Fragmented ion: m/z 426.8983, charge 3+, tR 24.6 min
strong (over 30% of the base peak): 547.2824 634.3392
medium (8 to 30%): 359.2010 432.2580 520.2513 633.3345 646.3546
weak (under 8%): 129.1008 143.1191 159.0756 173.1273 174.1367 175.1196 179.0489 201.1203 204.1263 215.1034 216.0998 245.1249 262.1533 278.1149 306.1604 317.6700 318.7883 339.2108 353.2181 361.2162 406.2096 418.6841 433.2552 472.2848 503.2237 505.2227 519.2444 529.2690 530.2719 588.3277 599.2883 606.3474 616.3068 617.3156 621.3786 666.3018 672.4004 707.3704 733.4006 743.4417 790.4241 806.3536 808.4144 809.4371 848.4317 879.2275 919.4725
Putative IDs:
* KNYNLVDAVSR	0.99
Calculated mass: 1277.6728 Da
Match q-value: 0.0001
Measured neutral mass: 1277.673 Da
Residues whose order the peaks leave open: K1-Y3
Matched peaks: y5 at 547.2824, b5 at 633.3345, b4 at 520.2513, y6 at 646.3546, y4 at 432.2580, y3 at 361.2162, b5-NH3 at 616.3068, b4-NH3 at 503.2237, y2 at 262.1533, y2-NH3 at 245.1249, y1 at 175.1196, b3 at 406.2096, y5-H2O at 529.2690, int VD at 215.1034, int NY at 278.1149

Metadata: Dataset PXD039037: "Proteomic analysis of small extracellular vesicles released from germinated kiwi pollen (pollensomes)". The biological material was derived from Actinidia chinensis. Recorded for this sample: material: extracellular vesicles from pollen; treatment: germinated pollen; medium: germination medium (10% sucrose, boric acid, calcium nitrate). The proteins were cleaved with trypsin. Acquisition was done on TripleTOF 6600.